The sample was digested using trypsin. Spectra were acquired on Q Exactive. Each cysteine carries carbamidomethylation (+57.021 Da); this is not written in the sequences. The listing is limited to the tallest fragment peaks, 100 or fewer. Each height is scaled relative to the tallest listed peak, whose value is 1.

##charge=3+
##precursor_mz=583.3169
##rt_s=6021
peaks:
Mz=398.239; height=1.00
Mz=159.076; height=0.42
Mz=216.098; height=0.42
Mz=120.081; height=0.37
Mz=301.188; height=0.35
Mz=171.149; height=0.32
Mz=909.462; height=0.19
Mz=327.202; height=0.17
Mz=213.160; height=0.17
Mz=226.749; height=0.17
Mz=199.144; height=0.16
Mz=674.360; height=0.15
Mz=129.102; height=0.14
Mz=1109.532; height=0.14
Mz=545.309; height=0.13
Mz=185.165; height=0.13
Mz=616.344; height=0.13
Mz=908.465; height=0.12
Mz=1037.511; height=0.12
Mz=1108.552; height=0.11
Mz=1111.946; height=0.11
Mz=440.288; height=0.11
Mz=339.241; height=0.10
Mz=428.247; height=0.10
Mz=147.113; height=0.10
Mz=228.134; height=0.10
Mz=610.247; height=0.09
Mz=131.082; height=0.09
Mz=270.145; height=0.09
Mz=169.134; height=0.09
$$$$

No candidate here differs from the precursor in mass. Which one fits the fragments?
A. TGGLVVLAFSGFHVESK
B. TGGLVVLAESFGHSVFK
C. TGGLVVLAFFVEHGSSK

Answer: B (TGGLVVLAESFGHSVFK). Matched b and y ion counts: 6 for A, 8 for B and 6 for C.

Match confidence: near certain, 99%
Fragment ions: 147.113 is y1, 674.360 is y6, 908.465 is y8, 1037.511 is y9, 1108.552 is y10, 159.076 is b2, 216.098 is b3, 428.247 is b5, 129.102 is y1-18, 131.082 is a2, 228.134 is internal GGL, 327.202 is internal GGLV, 120.081 is imm F